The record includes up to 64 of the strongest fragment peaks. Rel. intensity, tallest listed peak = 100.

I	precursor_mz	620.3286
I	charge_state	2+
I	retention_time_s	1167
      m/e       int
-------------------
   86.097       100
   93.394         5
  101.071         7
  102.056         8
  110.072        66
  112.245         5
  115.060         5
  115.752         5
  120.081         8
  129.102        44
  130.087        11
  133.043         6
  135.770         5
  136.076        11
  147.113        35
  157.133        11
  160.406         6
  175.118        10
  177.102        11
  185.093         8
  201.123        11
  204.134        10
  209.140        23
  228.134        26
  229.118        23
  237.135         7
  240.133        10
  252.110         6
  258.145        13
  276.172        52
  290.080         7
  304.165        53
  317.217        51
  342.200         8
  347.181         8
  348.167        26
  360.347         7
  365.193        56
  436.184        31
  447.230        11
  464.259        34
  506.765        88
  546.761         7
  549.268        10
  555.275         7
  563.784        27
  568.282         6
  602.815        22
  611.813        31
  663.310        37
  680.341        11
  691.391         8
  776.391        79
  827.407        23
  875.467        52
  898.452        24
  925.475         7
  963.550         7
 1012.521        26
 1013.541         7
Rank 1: LNHVLNIC(cam)EK
Estimated confidence: firm, 99%
Modifications: carbamidomethylation on C8 | Calculated mass: 1238.6441 Da | Matched intensity: 67% | Backbone bonds with an ion: 8 of 9 | Organism: Homo sapiens | Precursor neutral mass: 1238.643 Da
Matched peaks:
y1+	147.113
y3+	436.184
y4+	549.268
y5+	663.310
y6+	776.391
y7+	875.467
y8+	1012.521
y8++	506.765
y9++	563.784
b2+	228.134
b3+	365.193
b4+	464.259
b6+	691.391
y1-H2O+	129.102
y1-NH3+	130.087
y2-H2O+	258.145
y9-NH3++	555.275
b3-H2O+	347.181
b3-NH3+	348.167
b4-NH3+	447.230
p-NH3++	611.813
internal HV-CO	209.140
internal HV	237.135
internal NH	252.110
internal C(cam)E	290.080
imm L/I	86.097
imm E	102.056
imm H	110.072
imm C(cam)	133.043

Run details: Material from Homo sapiens was analysed. Sample conditions: run type: fraction series; strain: MHCC97H; material: cells; health: hepatocellular carcinoma; method: Q Exactive, data-dependent LC-MS/MS; fraction: fraction 8. The data were collected using HCD fragmentation.